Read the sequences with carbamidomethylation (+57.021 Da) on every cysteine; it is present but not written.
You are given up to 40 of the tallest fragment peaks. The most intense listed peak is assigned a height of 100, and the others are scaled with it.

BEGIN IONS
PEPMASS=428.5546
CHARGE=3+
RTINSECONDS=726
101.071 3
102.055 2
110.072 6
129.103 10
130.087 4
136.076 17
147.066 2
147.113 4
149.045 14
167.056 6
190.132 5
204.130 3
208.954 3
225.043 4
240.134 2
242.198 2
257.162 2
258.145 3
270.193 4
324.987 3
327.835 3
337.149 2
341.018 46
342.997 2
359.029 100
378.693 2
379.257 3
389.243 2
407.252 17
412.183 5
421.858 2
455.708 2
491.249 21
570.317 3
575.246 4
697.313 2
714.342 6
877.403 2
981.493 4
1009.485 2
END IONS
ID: RLHYGEN[Ammonia-loss]GVQK, probability 0.70
Assignments: Y immonium = 136.076, b3 = 407.252, y1-18 = 129.103, y7 = 714.342, H immonium = 110.072, y1 = 147.113, y1-17 = 130.087, b2 = 270.193, a9 = 981.493, b3^2 = 204.130, Q immonium = 101.071, a3 = 379.257, y2-17 = 258.145, b4 = 570.317, b8^2 = 455.708, b3-18 = 389.243, b6^2 = 378.693, y2-18 = 257.162, y8 = 877.403, a2 = 242.198, b9 = 1009.485, E immonium = 102.055, y7-17 = 697.313

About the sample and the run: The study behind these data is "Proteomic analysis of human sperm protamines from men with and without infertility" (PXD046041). Organism: Homo sapiens. The sample: material: sperm; extract: acid-extracted protamines, gel bands of protamine 1 and 2. The enzyme used for digestion was trypsin. Acquired on Orbitrap Fusion Lumos.